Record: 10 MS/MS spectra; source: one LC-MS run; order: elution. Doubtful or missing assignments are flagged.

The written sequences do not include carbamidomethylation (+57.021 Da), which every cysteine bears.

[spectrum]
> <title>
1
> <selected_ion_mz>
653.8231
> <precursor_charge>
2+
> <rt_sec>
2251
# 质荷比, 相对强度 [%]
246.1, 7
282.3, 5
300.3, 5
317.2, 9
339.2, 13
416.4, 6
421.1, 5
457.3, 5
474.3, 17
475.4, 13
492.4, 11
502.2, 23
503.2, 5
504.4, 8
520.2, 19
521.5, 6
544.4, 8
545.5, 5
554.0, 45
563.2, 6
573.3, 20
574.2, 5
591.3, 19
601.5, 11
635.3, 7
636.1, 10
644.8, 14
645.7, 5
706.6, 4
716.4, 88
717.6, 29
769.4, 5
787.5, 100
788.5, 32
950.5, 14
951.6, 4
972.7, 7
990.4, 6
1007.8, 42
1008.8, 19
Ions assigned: 246.1 (y2 +AR), 317.2 (y3 +A), 416.4 (y4 +V), 544.4 (y5 +Q), 601.5 (y6 +G), 716.4 (y7 +N[Deamidated]), 787.5 (y8 +A), 950.5 (y9 +Y), 1007.8 (y10 +G), 504.4 (y10++), 554.0 (y11++ +V), 520.2 (b5), 591.3 (b6 +A), 769.4 (y8-H2O), 282.3 (b3-H2O), 339.2 (b4-H2O), 502.2 (b5-H2O), 573.3 (b6-H2O), 492.4 (a5), 563.2 (a6), 644.8 (prec-H2O++), 503.2 (b5-H2O isotope), 574.2 (b6-H2O isotope), 717.6 (y7 isotope), 788.5 (y8 isotope), 951.6 (y9 isotope), 1008.8 (y10 isotope)
Assignment: EAVGYAN[Deamidated]GQVAAR
Reliability: very high, 99%
Molecular formula: C55H87N17O20 | Calculated monoisotopic mass: 1305.6313 Da | Precursor error: +0.2 ppm | Backbone bonds with an ion: 10 of 12 | Protein match: Rv2525c-like glycoside hydrolase-like domain-containing protein (HNR31_000955, A0A7V9Z5A9) | Residues: 70-82 | Observed mass: 1305.632 Da

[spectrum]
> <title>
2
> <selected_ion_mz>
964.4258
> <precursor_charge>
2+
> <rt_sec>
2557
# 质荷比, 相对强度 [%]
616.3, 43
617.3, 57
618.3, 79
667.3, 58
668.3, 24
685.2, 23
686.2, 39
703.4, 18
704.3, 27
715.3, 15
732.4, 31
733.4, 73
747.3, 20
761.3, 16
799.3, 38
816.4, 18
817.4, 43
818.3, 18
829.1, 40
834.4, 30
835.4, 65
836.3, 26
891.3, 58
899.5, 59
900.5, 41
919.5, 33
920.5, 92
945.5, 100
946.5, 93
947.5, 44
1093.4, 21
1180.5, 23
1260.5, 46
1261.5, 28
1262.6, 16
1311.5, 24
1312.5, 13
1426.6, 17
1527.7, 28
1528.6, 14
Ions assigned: 667.3 (y5), 1093.4 (y8 +HCE), 1180.5 (y9 +S), 1311.5 (y10 +M), 1426.6 (y11 +D), 1527.7 (y12 +T), 616.3 (b6), 747.3 (b7 +M), 834.4 (b8 +S), 1260.5 (b11 +HCE), 816.4 (b8-H2O), 817.4 (b8-NH3 or b14-H2O++), 668.3 (y5 isotope), 1261.5 (b11 isotope), 1312.5 (y10 isotope), 1528.6 (y12 isotope)
Assignment: TGLKTDMSHCEPYMEK isolated at M+1
Reliability: very high, 99%
Molecular formula: C80H127N21O28S3 | Calculated monoisotopic mass: 1925.8322 Da | Backbone bonds with an ion: 6 of 15 | Protein match: Phosphoglycerol transferase MdoB-like AlkP superfamily enzyme (HNR31_000223, A0A7W0BWI9) | Residues: 582-597 | Observed mass: 1926.837 Da (M+1 peak)

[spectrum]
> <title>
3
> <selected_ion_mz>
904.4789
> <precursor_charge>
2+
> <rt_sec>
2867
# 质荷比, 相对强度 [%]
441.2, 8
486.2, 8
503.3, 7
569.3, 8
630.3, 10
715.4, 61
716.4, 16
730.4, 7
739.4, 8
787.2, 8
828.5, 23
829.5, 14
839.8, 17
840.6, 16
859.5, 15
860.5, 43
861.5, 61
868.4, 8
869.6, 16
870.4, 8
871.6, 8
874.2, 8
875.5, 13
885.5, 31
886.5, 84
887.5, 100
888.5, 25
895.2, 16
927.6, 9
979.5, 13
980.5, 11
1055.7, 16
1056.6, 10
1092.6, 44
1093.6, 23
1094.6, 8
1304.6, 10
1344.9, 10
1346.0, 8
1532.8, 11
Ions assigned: 503.3 (y4), 715.4 (y6 +PD), 828.5 (y7 +I), 927.6 (y8 +V), 1055.7 (y9 +K), 1344.9 (y12 +SSD), 787.2 (y14++ +EV), 868.4 (y15++ +Y), 979.5 (b9), 1092.6 (b10 +I), 1304.6 (b12 +PD), 1532.8 (b14 +EV), 859.5 (y15-H2O++), 895.2 (prec-H2O++), 716.4 (y6 isotope), 829.5 (y7 isotope), 1056.6 (y9 isotope), 1093.6 (b10 isotope), 1346.0 (y12 isotope)
Assignment: AYEVSSDKVIPDEVKK isolated at M+1
Reliability: very high, 99%
Molecular formula: C80H131N19O28 | Calculated monoisotopic mass: 1805.9411 Da | Backbone bonds with an ion: 9 of 15 | Protein match: Uncharacterized protein YpuA (DUF1002 family) (HNR31_000063, A0A7W0BYD4) | Residues: 147-162 | Observed mass: 1806.943 Da (M+1 peak)

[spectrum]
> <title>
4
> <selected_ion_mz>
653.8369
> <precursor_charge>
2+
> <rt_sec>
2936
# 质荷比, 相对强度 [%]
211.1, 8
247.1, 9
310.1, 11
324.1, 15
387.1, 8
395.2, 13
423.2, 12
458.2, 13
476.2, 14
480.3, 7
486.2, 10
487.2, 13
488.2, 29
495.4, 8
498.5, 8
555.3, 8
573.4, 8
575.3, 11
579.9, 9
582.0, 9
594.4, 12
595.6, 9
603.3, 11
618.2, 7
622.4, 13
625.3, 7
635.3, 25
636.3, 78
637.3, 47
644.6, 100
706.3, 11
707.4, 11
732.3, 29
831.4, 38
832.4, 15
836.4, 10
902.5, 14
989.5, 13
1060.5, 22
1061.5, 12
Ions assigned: 488.2 (y5), 603.3 (y6 +N[Deamidated]), 732.3 (y7 +E), 831.4 (y8 +V), 902.5 (y9 +A), 989.5 (y10 +S), 495.4 (y10++), 1060.5 (y11 +A), 247.1 (b2 +VF), 476.2 (b5 +ASA), 575.3 (b6 +V), 486.2 (y10-H2O++), 387.1 (b4-H2O), 458.2 (b5-H2O), 644.6 (prec-H2O++), 832.4 (y8 isotope)
Assignment: VFASAVEN[Deamidated]GGQVK
Reliability: very high, 98%
Molecular formula: C57H91N15O20 | Calculated monoisotopic mass: 1305.6565 Da | Precursor error: +2.1 ppm | Backbone bonds with an ion: 7 of 12 | Protein match: Aspartate--tRNA(Asp/Asn) ligase (aspS, A0A7V9Z3Y5) | Residues: 312-324 | Observed mass: 1305.659 Da

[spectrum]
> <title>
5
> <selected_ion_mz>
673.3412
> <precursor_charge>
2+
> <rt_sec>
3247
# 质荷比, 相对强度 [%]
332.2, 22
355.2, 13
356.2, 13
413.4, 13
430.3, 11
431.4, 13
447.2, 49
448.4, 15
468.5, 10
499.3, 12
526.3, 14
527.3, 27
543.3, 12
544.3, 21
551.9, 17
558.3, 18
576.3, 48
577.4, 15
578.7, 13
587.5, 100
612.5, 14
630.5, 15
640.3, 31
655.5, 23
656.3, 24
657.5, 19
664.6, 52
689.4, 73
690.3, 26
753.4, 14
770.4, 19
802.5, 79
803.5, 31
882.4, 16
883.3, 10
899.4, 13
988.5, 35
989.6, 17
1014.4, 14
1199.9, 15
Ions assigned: 332.2 (y3 +GKK), 447.2 (y4 +N[Deamidated]), 576.3 (y5 +E), 689.4 (y6 +I), 802.5 (y7 +I), 988.5 (y8 +W), 551.9 (y9++ +N), 587.5 (y10++ +A), 544.3 (b5), 770.4 (b7 +II), 899.4 (b8 +E), 1014.4 (b9 +N[Deamidated]), 430.3 (y4-NH3), 558.3 (y5-H2O), 526.3 (b5-H2O), 527.3 (b5-NH3), 640.3 (b6-NH3), 753.4 (b7-NH3), 882.4 (b8-NH3), 664.6 (prec-H2O++), 448.4 (y4 isotope), 577.4 (y5 isotope), 690.3 (y6 isotope), 803.5 (y7 isotope), 883.3 (b8-NH3 isotope), 989.6 (y8 isotope)
Assignment: GDANWIIEN[Deamidated]GKK
Reliability: high, 95%
Molecular formula: C59H92N16O20 | Calculated monoisotopic mass: 1344.6674 Da | Precursor error: +0.3 ppm | Backbone bonds with an ion: 8 of 11 | Protein match: M3 family oligoendopeptidase (HNR31_001020, A0A7V9Z563) | Residues: 282-293 | Observed mass: 1344.668 Da

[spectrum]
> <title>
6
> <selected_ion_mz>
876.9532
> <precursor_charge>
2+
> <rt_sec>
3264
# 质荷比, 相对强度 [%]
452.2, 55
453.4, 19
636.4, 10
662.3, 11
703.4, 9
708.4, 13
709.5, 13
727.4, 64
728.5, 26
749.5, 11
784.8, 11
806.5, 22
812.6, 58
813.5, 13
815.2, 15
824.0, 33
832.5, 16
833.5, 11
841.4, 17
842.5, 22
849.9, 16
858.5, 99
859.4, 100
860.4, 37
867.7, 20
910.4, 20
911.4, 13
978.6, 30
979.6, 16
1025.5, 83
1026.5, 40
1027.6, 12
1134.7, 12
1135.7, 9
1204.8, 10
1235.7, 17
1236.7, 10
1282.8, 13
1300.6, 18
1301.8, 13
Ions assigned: 452.2 (y4), 636.4 (y6 +AI), 749.5 (y7 +I), 806.5 (y8 +G), 978.6 (y10 +GD), 1134.7 (y12 +GV), 1235.7 (y13 +T), 1300.6 (b14), 867.7 (prec-H2O++), 453.4 (y4 isotope), 979.6 (y10 isotope), 1135.7 (y12 isotope), 1236.7 (y13 isotope), 1301.8 (b14 isotope)
Assignment: EAQSTTGVGDGIAIPHAK isolated at M+1
Reliability: high, 90%
Molecular formula: C74H122N22O27 | Calculated monoisotopic mass: 1750.8850 Da | Backbone bonds with an ion: 7 of 17 | Protein match: PTS system fructose-specific IIC component (HNR31_002738, A0A7V9Z8E6) | Residues: 52-69 | Observed mass: 1751.892 Da (M+1 peak)

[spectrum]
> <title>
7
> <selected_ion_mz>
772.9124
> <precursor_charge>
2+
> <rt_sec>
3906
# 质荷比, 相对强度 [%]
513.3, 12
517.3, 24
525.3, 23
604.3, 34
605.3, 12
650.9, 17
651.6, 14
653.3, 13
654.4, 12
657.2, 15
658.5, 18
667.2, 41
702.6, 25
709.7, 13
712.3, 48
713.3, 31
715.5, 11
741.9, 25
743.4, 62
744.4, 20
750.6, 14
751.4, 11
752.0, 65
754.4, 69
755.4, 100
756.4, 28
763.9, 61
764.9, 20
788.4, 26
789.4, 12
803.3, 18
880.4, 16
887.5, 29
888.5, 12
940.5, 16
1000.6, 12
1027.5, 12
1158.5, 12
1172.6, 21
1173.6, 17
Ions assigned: 517.3 (y4), 604.3 (y5 +S), 788.4 (y7 +AL), 887.5 (y8 +V), 1000.6 (y9 +I), 1172.6 (y11 +GD), 650.9 (y12++ +K), 715.5 (y13++ +E), 657.2 (b6), 940.5 (b9 +VAL), 1027.5 (b10 +S), 605.3 (y5 isotope), 789.4 (y7 isotope), 888.5 (y8 isotope), 1173.6 (y11 isotope)
Assignment: NEKGDIVALSPICK isolated at M+1
Reliability: very high, 99%
Molecular formula: C66H114N18O22S | Calculated monoisotopic mass: 1542.8076 Da | Backbone bonds with an ion: 8 of 13 | Protein match: Menaquinol:cytochrome c reductase iron-sulfur subunit (HNR31_001821, A0A7W0BYJ4) | Residues: 89-102 | Observed mass: 1543.810 Da (M+1 peak)

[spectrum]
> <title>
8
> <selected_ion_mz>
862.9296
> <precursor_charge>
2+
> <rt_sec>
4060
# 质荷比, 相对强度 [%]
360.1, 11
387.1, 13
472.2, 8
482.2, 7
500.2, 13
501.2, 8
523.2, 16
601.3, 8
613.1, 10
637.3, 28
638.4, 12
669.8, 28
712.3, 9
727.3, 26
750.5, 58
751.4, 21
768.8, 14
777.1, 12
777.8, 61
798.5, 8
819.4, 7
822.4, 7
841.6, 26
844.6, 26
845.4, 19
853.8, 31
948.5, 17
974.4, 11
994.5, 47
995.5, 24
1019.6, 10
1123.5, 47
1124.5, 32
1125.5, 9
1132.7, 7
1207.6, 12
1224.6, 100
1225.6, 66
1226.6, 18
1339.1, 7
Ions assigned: 360.1 (y3 +GKR), 523.2 (y4 +Y), 637.3 (y5 +N), 750.5 (y6 +L), 994.5 (y8 +ED), 1123.5 (y9 +E), 1224.6 (y10 +T), 613.1 (y10++), 669.8 (y11++ +I), 727.3 (y12++ +D), 777.8 (y13++ +T), 387.1 (b4), 500.2 (b5 +I), 601.3 (b6 +T), 974.4 (b9 +EED), 1207.6 (y10-NH3), 482.2 (b5-H2O), 712.3 (b7-H2O), 472.2 (a5), 853.8 (prec-H2O++), 638.4 (y5 isotope), 751.4 (y6 isotope), 995.5 (y8 isotope), 1124.5 (y9 isotope), 1225.6 (y10 isotope)
Assignment: GITDITEEDLNYGKR isolated at M+1
Reliability: high, 95%
Molecular formula: C73H118N20O28 | Calculated monoisotopic mass: 1722.8424 Da | Backbone bonds with an ion: 10 of 14 | Protein match: Homoserine dehydrogenase (HNR31_002423, A0A7W0BZ40) | Residues: 228-242 | Observed mass: 1723.845 Da (M+1 peak)

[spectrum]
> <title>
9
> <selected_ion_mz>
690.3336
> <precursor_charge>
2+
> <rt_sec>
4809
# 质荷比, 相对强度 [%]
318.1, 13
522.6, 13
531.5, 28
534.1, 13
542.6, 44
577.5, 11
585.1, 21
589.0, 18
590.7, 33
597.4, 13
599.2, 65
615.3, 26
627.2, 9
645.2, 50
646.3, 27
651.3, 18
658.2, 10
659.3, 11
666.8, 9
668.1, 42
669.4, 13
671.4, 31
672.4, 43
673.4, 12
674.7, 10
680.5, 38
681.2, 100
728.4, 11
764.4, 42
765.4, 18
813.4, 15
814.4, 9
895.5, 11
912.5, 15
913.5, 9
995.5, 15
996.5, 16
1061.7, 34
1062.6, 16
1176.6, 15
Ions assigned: 651.3 (y5), 764.4 (y6 +I), 1061.7 (y9 +PTV), 531.5 (y9++), 1176.6 (y10 +D), 589.0 (y10++), 318.1 (b3 +MAD), 615.3 (b6 +PTV), 728.4 (b7 +I), 681.2 (prec-H2O++), 765.4 (y6 isotope), 1062.6 (y9 isotope)
Assignment: MADPTVIEEVM[Oxidation]K isolated at M+1
Reliability: moderate, 65%
Lower-ranked matches: anything else - very low, 35%
Observed mass: 1378.653 Da (M+1 peak)

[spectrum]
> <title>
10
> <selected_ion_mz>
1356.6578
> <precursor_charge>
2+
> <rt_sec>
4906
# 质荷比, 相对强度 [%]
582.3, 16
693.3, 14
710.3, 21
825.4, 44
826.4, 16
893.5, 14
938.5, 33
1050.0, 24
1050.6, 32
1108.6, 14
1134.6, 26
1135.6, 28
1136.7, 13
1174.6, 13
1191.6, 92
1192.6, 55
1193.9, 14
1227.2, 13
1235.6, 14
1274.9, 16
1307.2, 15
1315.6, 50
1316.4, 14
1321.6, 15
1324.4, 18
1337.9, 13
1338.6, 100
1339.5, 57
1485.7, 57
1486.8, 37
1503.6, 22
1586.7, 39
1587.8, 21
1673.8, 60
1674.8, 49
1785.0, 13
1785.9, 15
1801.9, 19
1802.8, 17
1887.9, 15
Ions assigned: 582.3 (y5), 825.4 (y7 +DQ), 938.5 (y8 +I), 1134.6 (y10 +PV), 1191.6 (y11 +G), 1338.6 (y12 +M[Oxidation]), 1485.7 (y13 +F), 1586.7 (y14 +T), 1673.8 (y15 +S), 1801.9 (y16 +Q), 1050.0 (y19++ +PAE), 1135.6 (y21++ +GN), 1235.6 (y23++ +TV), 1174.6 (y11-NH3), 1321.6 (y12-NH3), 893.5 (b9-NH3), 1108.6 (b11-NH3), 1503.6 (b14-NH3), 693.3 (b7-NH3 or y6-NH3), 710.3 (y6 or b7), 826.4 (y7 isotope), 1192.6 (y11 isotope), 1339.5 (y12 isotope), 1486.8 (y13 isotope), 1587.8 (y14 isotope), 1802.8 (y16 isotope)
Assignment: QLTVGNPAEQSTFM[Oxidation]GPVIDQSAYNK isolated at M+1
Reliability: high, 95%
Molecular formula: C117H183N31O41S | Calculated monoisotopic mass: 2710.2908 Da | Backbone bonds with an ion: 13 of 24 | Protein match: 1-pyrroline-5-carboxylate dehydrogenase (rocA, A0A7V9ZA40) | Residues: 346-370 | Observed mass: 2711.301 Da (M+1 peak)

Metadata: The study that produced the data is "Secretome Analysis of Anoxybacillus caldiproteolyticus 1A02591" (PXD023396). Sample: Thermaerobacillus caldiproteolyticus. Digestion of the proteins employed trypsin. The spectra come from LTQ Orbitrap Elite, and fragmentation was by CID. MS2 resolution: low (0.5 m/z tolerance).